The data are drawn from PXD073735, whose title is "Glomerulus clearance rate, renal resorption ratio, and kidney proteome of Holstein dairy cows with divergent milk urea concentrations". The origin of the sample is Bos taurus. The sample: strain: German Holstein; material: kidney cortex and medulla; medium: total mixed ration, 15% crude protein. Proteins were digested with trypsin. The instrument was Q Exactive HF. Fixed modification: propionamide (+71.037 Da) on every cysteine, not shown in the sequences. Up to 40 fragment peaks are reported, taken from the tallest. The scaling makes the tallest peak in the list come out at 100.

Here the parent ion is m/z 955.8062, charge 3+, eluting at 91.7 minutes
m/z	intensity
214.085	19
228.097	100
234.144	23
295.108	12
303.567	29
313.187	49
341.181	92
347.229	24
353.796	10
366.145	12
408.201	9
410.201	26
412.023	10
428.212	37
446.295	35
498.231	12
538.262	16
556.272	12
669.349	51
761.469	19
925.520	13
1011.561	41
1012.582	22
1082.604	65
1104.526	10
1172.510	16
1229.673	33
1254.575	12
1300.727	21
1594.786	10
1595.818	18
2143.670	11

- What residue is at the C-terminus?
  Residue: lysine (K).

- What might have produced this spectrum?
  (ac)-ANLSQLMENEVFM(ox)AFASYTTIVLSK
Reliability: fairly confident

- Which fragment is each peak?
  - 234.14: y2+
- 347.23: y3+
- 446.30: y4+
- 761.47: y7+
- 1011.56: y9+
- 1082.60: y10+
- 1229.67: y11+
- 1300.73: y12+
- 228.10: b2+
- 341.18: b3+
- 428.21: b4+
- 556.27: b5+
- 669.35: b6+
- 1172.51: b10+
- 410.20: b4-H2O+
- 538.26: b5-H2O+
- 1254.58: b11-NH3+
- 313.19: a3+
- 295.11: FM(ox) internal
- 366.15: FM(ox)A internal

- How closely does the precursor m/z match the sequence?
  Calculation gives m/z 955.8065, hence an error of -0.3 ppm.

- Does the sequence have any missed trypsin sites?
  No missed sites.